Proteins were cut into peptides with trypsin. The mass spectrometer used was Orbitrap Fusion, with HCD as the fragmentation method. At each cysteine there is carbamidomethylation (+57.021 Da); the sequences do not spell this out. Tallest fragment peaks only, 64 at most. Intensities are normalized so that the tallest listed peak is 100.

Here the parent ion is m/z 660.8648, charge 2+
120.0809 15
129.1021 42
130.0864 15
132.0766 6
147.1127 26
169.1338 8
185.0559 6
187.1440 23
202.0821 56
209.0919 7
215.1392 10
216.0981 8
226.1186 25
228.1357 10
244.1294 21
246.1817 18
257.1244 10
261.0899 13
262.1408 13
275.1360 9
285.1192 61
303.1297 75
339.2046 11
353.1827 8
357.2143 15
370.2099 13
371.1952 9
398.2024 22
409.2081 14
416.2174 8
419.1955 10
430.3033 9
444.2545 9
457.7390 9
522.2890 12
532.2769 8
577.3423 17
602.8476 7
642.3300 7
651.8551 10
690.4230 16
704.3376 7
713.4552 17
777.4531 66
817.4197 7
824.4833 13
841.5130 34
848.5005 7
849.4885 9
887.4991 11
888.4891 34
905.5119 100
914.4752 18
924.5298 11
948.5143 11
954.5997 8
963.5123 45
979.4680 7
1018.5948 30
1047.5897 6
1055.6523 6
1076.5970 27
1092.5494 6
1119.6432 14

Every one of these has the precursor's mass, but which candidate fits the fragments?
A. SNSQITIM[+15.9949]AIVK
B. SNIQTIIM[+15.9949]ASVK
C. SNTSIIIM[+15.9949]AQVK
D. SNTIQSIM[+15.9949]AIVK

The answer is D.

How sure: very strong, 99%
Interpreted peaks: 129.1021 [y1-18], 130.0864 [y1-17], 147.1127 [y1], 185.0559 [b2-17], 187.1440 [internal TI-28], 202.0821 [b2], 215.1392 [internal TI], 216.0981 [internal NT], 246.1817 [y2], 275.1360 [a3], 285.1192 [b3-18], 303.1297 [b3], 398.2024 [b4-18], 416.2174 [b4], 419.1955 [internal SIM[+15.9949]A], 430.3033 [y4], 444.2545 [y8-18^2], 577.3423 [y5], 651.8551 [precursor-18^2], 690.4230 [y6], 713.4552 [y7-64], 777.4531 [y7], 841.5130 [y8-64], 887.4991 [y8-18], 888.4891 [y8-17], 905.5119 [y8], 954.5997 [y9-64], 1018.5948 [y9], 1055.6523 [y10-64], 1119.6432 [y10]